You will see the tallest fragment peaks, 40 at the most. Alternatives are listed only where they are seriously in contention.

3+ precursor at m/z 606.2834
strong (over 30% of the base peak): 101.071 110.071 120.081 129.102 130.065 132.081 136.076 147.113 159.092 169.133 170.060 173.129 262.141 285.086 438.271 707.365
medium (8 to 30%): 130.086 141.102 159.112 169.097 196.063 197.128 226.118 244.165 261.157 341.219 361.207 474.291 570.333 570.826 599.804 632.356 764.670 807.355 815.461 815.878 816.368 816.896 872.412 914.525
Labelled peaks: 147.11 [y1] | 262.14 [y2] | 361.21 [y3] | 474.29 [y4] | 632.36 [y6] | 599.80 [y11++] | 815.88 [y15++] | 129.10 [y1-H2O] | 130.09 [y1-NH3] | 110.07 [imm. H] | 159.09 [imm. W]
Peptide: WDSETHNESVSALVDK, probability 0.90
Monoisotopic mass: 1815.8275 Da
Precursor error: +0.5 ppm
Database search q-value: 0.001
Neutral mass: 1815.828 Da
Order not shown by the fragments: D2-T5, H6-V10, S11-A12

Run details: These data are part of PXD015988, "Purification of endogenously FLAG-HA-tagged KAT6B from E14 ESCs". This one is from Mus musculus. Conditions of this sample: strain: E14 embryonic stem cells; material: nuclear extract; genotype: endogenous N-terminal FLAG-HA-tagged Kat6b; treatment: FLAG affinity purification, bait KAT6B; extract: anti-FLAG pull-down eluate, in-gel trypsin digest. Protease: trypsin. Spectra were acquired by HCD fragmentation; the instrument was Orbitrap Fusion Lumos.